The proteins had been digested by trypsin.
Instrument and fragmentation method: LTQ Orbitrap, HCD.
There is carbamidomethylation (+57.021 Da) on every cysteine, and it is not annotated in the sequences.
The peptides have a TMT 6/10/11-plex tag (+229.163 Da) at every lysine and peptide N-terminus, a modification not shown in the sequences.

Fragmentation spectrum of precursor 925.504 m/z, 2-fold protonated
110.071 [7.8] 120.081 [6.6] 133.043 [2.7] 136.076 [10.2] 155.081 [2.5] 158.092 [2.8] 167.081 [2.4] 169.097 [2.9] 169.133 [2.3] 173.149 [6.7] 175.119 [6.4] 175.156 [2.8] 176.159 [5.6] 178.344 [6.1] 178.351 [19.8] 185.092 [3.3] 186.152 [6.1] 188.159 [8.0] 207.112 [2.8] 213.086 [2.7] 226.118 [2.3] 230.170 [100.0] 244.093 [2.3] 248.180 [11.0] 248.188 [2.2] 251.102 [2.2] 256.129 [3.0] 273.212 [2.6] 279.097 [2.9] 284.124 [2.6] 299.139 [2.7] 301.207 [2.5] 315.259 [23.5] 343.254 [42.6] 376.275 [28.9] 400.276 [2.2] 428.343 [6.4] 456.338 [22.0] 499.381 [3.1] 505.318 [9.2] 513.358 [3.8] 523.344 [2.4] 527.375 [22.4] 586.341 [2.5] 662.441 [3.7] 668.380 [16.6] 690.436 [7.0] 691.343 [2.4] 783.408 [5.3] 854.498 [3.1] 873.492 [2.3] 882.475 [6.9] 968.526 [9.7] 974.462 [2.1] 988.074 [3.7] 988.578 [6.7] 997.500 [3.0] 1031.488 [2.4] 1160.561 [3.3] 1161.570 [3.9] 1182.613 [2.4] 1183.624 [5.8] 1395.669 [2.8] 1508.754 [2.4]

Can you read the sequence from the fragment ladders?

With a charge of 2+, the precursor at m/z 925.504 amounts to 1848.993 Da as a neutral molecule.

y fragments, read from the C-terminus, starting with one water and one proton (19.018):
y1 376.275: +357.257 = K(+229.16)
y2 505.318: +129.043 = E
y3 668.380: +163.062 = Y
y4 783.408: +115.028 = D
y5 882.475: +99.067 = V
y6 997.500: +115.025 = D
y7 1160.561: +163.061 = Y
Spacing between the final y ion and MH+: 689.44 = unidentified residues

b series, reading in from the N-terminus, initial value a proton (1.007):
b1 343.254: +342.247 = L/I with the terminal +229.16
b2 456.338: +113.084 = L/I
b3 527.375: +71.037 = A
b4 690.436: +163.061 = Y
b6 968.526: +278.090 = a gap, perhaps D + Y, or F + M, or M + M(+15.99)
b8 1182.613: +214.087 = a gap, perhaps D + V
How far from the last b ion to MH+ minus water? 649.38 = unidentified residues

The peptide in the match is LIAYYDVDYEK, at 1848.992 Da by calculation. The mass differences alone cannot distinguish L from I.

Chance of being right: 99%
Assignments: 136.076 is imm(Y), 230.170 is tag ion, 251.102 is internal YD-28, 279.097 is internal YD, 315.259 is a1, 343.254 is b1, 376.275 is y1, 428.343 is a2, 456.338 is b2, 499.381 is a3, 505.318 is y2, 527.375 is b3, 662.441 is a4, 668.380 is y3, 690.436 is b4, 783.408 is y4, 882.475 is y5, 968.526 is b6, 997.500 is y6, 1160.561 is y7, 1161.570 is y7 13C, 1182.613 is b8